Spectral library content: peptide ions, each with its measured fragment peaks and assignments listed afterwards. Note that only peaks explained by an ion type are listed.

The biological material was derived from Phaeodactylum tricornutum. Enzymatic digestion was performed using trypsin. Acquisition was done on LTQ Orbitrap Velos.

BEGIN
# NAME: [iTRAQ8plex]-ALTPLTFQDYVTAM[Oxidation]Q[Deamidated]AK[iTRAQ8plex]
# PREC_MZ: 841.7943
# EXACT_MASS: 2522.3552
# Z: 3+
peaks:
101.071|7.5(Q immonium)  136.076|58.0(Y immonium)  244.092|19.7(int QD)  249.124|8.3(int TF)  251.103|5.7(int DY-CO)
276.134|9.5(int FQ)  277.085|7.6(int M[Oxidation]Q[Deamidated])  279.098|5.4(int DY)  294.181|9.4(int LTP-H2O)  305.212|13.3(tag ion)
312.190|6.5(int LTP)  348.122|5.3(int AM[Oxidation]Q[Deamidated])  367.720|5.5(y4-CH4SO++)  376.247|24.4(b1+)  391.162|27.4(int FQD)
399.719|14.3(y4++)  451.320|43.9(y1+)  489.330|34.3(b2+)  492.209|14.7(int TFQD)  522.352|49.3(y2+)
572.369|20.2(b3-H2O+)  590.379|100.0(b3+)  651.395|32.8(y3+)  702.344|24.0(int PLTFQD)  734.429|18.6(y4-CH4SO+)
798.430|39.1(y4+)  800.516|53.9(b5+)  805.470|19.5(y5-CH4SO+)  869.468|28.9(y5+)  883.553|30.2(b6-H2O+)
901.563|51.4(b6+)  906.516|38.7(y6-CH4SO+)  970.516|55.3(y6+)  1030.615|8.1(b7-H2O+)  1048.632|22.9(b7+)
1069.581|17.0(y7+)  1176.694|11.3(b8+)  1232.649|5.5(y8+)  1291.713|50.8(b9+)  1347.672|6.4(y9+)
1454.779|15.6(b10+)
END
Probability correct: 99%

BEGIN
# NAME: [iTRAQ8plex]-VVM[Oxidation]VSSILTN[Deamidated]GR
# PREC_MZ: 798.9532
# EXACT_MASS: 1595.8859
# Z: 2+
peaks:
112.087|8.0(R-NH3 immonium)  158.092|9.4(y1-NH3+)  175.119|47.2(y1+)  232.140|100.0(y2+)  329.158|7.5(y3-H2O+)
347.167|20.7(y3+)  376.281|12.1(a1+)  404.277|45.5(b1+)  431.190|4.9(y4-NH3+)  448.215|4.9(y4+)
475.352|8.7(a2+)  503.347|15.2(b2+)  561.302|4.9(y5+)  586.383|7.6(b3-CH4SO+)  650.379|5.6(b3+)
761.411|5.2(y7+)  766.955|7.0(prec-CH4SO++)  848.445|7.4(y8+)  947.520|6.0(y9+)  1030.556|13.3(y10-CH4SO+)
1129.618|26.8(y11-CH4SO+)
END
Probability correct: 98%